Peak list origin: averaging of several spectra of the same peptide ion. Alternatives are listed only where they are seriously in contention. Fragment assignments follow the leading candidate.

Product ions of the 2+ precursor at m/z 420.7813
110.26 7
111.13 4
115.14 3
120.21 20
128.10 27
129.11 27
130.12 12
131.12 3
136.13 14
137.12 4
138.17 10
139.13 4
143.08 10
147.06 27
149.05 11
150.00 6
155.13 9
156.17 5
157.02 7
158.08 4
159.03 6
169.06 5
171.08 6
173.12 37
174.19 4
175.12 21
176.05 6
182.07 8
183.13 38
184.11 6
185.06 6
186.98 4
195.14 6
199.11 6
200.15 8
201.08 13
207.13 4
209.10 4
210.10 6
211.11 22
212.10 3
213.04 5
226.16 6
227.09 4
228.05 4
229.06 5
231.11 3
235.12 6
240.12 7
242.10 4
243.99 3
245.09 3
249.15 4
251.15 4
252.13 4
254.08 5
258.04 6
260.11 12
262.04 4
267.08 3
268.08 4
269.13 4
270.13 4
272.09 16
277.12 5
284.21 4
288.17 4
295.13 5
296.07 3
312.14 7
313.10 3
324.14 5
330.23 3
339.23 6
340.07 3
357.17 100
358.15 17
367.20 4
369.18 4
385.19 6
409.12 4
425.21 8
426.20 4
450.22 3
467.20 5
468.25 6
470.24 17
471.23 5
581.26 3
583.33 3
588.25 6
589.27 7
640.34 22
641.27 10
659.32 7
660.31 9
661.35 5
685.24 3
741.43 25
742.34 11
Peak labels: [(147.06, "y1 +K"), (260.11, "y2 +L"), (357.17, "y3 +P"), (470.24, "y4 +L"), (583.33, "y5 +I"), (640.34, "y6 +G"), (741.43, "y7 +T"), (201.08, "b2 +VT"), (258.04, "b3 +G"), (581.26, "b6 +ILP"), (242.10, "y2-H2O"), (183.13, "b2-H2O"), (240.12, "b3-H2O"), (173.12, "a2"), (358.15, "y3 M+1"), (471.23, "y4 M+1"), (641.27, "y6 M+1"), (742.34, "y7 M+1")]
Peptide call: VTGILPLK, 99%
Modified residues: none
Formula: C40H73N9O10
Intensity explained: 40%
Backbone bonds with an ion: 7 of 7
Residues whose order the peaks leave open: none

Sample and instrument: The sample originates from Zea mays. Fragmented using HCD. MS2 resolution: low (0.5 m/z tolerance).